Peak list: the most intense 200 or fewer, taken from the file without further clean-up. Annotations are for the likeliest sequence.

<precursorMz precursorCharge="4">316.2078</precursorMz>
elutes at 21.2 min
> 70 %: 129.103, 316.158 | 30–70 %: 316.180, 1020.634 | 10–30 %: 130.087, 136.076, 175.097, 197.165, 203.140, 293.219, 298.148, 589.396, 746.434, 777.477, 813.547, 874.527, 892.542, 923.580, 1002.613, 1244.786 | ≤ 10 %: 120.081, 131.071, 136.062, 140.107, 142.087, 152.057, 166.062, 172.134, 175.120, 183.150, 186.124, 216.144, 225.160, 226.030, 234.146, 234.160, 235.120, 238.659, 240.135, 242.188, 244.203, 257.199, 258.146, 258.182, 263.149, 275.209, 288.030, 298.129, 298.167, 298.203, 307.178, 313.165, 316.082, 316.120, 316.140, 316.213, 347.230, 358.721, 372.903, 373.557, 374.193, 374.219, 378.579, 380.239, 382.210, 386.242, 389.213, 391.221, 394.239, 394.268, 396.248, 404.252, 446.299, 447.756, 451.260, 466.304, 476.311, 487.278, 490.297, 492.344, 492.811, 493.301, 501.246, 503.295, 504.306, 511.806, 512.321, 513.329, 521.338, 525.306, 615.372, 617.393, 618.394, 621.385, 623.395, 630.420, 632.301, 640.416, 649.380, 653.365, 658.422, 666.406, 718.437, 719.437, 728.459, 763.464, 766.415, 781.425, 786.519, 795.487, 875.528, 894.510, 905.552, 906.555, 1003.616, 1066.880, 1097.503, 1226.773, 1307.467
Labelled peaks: y2 (275.209), y3 (404.252), y5 (630.420), y6 (786.519), y7 (923.580), y8 (1020.634), y9+++ (378.579), b2 (242.188), y1-H2O (129.103), y1-NH3 (130.087), y2-H2O (257.199), y2-NH3 (258.182), y3-H2O (386.242), y8-H2O (1002.613), b2-NH3 (225.160), b5-NH3 (615.372), b6-NH3 (728.459), int. PHR (391.221), int. LPHR (504.306), int. RLIE (512.321), int. PHRLI (617.393), int. PHRLIE (746.434), int. RLIE M+1 (513.329), int. PHRLI M+1 (618.394), y8-H2O M+1 (1003.616)
Best hit: KLPHRLIEKK
Conf.: 0.99
Mass error: -0.7 ppm | Bond coverage: 7 of 9 | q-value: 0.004 | Neutral mass: 1260.802 Da

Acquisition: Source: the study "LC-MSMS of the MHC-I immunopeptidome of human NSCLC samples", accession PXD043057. The sample was prepared from Homo sapiens. Sample details: material: lung tumor tissue; clinical group: non-small cell lung carcinoma; extract: MHC class I immunoprecipitation (W6/32), eluted peptides. These peptides were analyzed without prior protease digestion. These spectra were measured on orbitrap.